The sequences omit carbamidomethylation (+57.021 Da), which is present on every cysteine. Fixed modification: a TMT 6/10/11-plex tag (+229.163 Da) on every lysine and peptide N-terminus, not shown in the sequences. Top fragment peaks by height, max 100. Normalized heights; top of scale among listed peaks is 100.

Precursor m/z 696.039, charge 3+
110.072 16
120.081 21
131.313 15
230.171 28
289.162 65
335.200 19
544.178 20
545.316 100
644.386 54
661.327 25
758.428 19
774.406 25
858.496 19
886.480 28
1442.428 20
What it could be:
* ISDVNQVAQQLLGSDNR, probability 90%
Modified residues: only the fixed ones
Molecular formula: C84[13C]4H149N26[15N]O31
Calculated monoisotopic mass: 2085.1017 Da
Share of listed intensity explained: 73%
Bonds covered: 7 of 16
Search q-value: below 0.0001
From protein: Spectrin beta chain (sptbn2, A0AB32TRJ9)
Location: 908-924
Protein's organism: Danio rerio
Precursor neutral mass: 2085.095 Da
Peaks accounted for: 289.16 is y2, 661.33 is y6, 774.41 is y7, 545.32 is b3, 644.39 is b4, 758.43 is b5, 886.48 is b6, 230.17 is cleaved tag

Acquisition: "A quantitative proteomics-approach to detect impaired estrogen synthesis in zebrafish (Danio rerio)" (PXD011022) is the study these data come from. The material is from Danio rerio. Tissue homogenized in urea/thiourea/CHAPS/TEAB; TCEP reduction, iodoacetamide alkylation, overnight trypsin digestion; TMT-6plex labelling and pooling; nanoLC gradient 5–95% acetonitrile, data-dependent acquisition on Q Exactive. Recorded for this sample: material: testis; time: 21 days exposure. Proteolysis was carried out with trypsin. Instrument: Q Exactive.